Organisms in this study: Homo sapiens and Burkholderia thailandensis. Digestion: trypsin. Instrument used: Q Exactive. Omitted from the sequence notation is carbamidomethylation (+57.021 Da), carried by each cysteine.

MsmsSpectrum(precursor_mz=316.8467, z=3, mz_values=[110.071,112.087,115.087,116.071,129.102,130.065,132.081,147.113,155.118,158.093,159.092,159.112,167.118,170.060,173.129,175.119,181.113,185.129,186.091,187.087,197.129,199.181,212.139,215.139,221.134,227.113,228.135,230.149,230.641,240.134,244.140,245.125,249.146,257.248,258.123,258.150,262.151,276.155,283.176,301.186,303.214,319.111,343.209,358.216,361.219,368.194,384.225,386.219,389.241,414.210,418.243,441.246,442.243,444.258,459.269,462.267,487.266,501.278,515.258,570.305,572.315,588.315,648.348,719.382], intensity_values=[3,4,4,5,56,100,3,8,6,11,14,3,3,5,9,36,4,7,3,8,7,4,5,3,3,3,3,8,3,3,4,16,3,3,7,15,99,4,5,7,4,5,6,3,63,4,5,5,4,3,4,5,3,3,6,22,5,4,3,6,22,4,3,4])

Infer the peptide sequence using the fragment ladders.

Taking the precursor at m/z 316.8467 with its charge of 3+, we get a neutral mass of 947.518 Da.

y ladder, starting at 19.018 for water plus a proton, read from the C-terminus:
y1 175.119: +156.101 = R
y2 262.151: +87.032 = S
y3 361.219: +99.068 = V
y4 462.267: +101.048 = T
y5 648.348: +186.081 = W
y6 719.382: +71.034 = A
From the final y ion to the whole peptide (MH+): 229.14 = maybe K + T; order not shown

b ladder as read from the N-terminus, with a proton (1.007) as the base:
b2 230.149: +229.142 = maybe K + T; order not shown
b3 301.186: +71.037 = A
b4 487.266: +186.080 = W
b5 588.315: +101.049 = T
Step from the last b ion to MH+ less water: 342.20 = maybe R + W; order not shown

Partial sequence: <229.142>AWTVSR.

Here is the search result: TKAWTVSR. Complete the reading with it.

Gap 229.142 -> TK (229.143)
Total: 947.519 Da calculated, 947.518 Da from the precursor.

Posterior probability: 0.98
Explained peaks: {"y1+": 175.119, "y2+": 262.151, "y3+": 361.219, "y3++": 181.113, "y4+": 462.267, "y5+": 648.348, "y6+": 719.382, "b2+": 230.149, "b3+": 301.186, "b4+": 487.266, "b4++": 244.140, "b5+": 588.315, "y1-NH3+": 158.093, "y2-NH3+": 245.125, "y3-H2O+": 343.209, "y4-H2O+": 444.258, "b2-H2O+": 212.139, "b3-H2O+": 283.176, "b5-H2O+": 570.305, "a4+": 459.269, "int AW": 258.123, "int KAW": 386.219, "Imm-R-NH3": 112.087, "Imm-W": 159.092}